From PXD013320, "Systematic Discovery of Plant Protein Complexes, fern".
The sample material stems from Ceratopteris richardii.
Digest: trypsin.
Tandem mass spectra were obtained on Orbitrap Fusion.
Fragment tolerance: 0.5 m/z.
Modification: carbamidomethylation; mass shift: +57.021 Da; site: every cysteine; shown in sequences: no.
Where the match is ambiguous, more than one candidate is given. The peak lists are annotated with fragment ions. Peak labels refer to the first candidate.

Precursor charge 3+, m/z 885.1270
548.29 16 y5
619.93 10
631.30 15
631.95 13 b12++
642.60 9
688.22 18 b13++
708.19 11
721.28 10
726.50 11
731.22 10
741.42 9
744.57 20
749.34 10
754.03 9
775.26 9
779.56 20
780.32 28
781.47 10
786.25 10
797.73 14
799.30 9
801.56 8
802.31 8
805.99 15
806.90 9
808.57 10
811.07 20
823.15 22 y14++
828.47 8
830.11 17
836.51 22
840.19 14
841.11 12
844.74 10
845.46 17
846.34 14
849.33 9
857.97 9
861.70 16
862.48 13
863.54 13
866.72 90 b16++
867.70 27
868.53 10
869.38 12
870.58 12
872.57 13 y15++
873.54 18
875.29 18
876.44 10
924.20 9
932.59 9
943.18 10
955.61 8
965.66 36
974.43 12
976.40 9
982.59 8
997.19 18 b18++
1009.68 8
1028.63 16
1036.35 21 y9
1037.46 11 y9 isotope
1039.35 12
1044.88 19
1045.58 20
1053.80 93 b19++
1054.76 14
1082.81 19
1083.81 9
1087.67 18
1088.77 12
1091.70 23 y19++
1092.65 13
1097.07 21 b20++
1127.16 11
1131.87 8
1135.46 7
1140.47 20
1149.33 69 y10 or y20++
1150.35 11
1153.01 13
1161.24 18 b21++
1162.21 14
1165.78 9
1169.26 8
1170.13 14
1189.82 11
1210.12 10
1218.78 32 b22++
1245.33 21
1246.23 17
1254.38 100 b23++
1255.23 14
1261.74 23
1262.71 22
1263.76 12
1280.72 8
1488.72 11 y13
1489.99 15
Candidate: GSIVDPLNNVRPIELNNFLSQDAQ, 0.99
Modified residues: none
Mass error: +3.2 ppm
Cleavages seen: 14 of 23
From protein: acetyl-CoA C-acyltransferase (KP509_09G065900, A0A8T2U218)
Observed mass: 2652.359 Da
Stretches of unproven order: G1-D5, P6-N9, E14-L15, N17-F18